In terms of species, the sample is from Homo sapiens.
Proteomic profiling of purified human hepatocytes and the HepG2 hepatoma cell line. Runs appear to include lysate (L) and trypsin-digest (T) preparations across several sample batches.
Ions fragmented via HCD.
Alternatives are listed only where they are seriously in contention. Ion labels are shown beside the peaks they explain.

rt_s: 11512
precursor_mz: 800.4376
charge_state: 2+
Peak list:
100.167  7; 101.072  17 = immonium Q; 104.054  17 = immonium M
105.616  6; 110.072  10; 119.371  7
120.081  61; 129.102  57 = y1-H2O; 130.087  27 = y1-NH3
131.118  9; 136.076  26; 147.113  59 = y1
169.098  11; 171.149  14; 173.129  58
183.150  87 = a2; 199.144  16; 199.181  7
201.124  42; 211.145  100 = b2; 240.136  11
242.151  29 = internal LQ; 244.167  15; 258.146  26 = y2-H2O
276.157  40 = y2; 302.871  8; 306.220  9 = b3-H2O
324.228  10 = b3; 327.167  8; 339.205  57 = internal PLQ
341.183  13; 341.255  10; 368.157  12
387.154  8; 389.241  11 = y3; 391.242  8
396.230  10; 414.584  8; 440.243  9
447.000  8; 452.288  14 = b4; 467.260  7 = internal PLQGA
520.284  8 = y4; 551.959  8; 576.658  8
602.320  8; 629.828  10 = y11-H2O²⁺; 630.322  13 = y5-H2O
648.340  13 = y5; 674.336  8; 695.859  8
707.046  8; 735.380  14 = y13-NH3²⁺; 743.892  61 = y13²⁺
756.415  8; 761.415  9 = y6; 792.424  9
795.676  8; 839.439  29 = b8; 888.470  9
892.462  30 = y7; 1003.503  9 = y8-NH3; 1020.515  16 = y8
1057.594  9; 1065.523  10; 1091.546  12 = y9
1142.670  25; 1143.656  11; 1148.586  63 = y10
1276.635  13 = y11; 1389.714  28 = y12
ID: LPLQGAQMLQMLEK
Estimated confidence: 0.99
Modifications: none
Formula: C70H122N18O20S2
Calculated monoisotopic mass: 1598.8524 Da
Matched intensity: 62%
Bonds covered: 13 of 13
From protein: Glycine N-acyltransferase (GLYAT, Q6IB77)
Residues: 3-16
Species: Homo sapiens